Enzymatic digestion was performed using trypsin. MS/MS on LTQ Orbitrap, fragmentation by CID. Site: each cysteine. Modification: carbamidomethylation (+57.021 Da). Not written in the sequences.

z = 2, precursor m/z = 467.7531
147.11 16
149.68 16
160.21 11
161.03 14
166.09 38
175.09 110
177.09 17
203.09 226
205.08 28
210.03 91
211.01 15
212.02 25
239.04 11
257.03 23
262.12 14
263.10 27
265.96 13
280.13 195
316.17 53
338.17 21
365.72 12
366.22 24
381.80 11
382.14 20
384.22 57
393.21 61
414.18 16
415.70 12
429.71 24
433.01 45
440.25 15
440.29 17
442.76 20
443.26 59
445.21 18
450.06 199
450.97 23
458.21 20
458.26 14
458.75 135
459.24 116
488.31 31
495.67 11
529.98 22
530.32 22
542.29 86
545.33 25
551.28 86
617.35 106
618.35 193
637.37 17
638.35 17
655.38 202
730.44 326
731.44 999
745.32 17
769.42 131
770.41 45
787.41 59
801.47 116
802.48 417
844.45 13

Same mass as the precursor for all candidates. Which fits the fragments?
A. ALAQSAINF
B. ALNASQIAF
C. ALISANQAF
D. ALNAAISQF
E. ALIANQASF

The answer is A, ALAQSAINF.

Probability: 0.95
Labelled peaks:
- 166.09: y1 +F
- 280.13: y2 +N
- 393.21: y3 +I
- 551.28: y5 +SA
- 384.22: b4
- 542.29: b6 +SA
- 655.38: b7 +I
- 769.42: b8 +N
- 262.12: y2-H2O
- 263.10: y2-NH3
- 637.37: b7-H2O
- 638.35: b7-NH3
- 458.75: prec-H2O++
- 459.24: prec-NH3++